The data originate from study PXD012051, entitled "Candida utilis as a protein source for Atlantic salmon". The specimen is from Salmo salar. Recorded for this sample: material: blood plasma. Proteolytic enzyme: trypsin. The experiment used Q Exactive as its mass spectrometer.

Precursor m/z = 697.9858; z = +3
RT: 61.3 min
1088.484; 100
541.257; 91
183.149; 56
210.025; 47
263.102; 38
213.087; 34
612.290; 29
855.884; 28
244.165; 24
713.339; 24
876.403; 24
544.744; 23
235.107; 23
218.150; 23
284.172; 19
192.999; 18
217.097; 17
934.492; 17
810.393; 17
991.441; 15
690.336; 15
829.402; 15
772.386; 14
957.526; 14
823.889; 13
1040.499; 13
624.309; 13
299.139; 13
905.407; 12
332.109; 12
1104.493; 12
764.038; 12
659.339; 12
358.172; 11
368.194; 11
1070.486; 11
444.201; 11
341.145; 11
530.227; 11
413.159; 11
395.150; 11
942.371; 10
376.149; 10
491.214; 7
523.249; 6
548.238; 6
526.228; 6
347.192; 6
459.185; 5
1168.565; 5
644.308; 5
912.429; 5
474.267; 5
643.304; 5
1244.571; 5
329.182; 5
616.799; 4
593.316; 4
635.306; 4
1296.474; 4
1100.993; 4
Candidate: FDVETQQGVPDYTAPC[+57.0215]HK (very high, 99%)
Elemental formula: C91H134N24O31S; Precursor error: -0.6 ppm; Explained intensity: 46%; Bonds covered: 11 of 17; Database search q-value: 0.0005
Fragment annotation: {"internal-PD": 213.09, "a2": 235.11, "b2": 263.10, "y2": 284.17, "internal-TQQ": 358.17, "internal-PDY": 376.15, "internal-PC[+57.0215]H": 395.15, "y3": 444.20, "b4": 491.21, "y4": 541.26, "y9^2": 544.74, "internal-PDYTA": 548.24, "y5": 612.29, "y6": 713.34, "y7": 876.40, "b8": 905.41, "y9": 1088.48, "y11": 1244.57}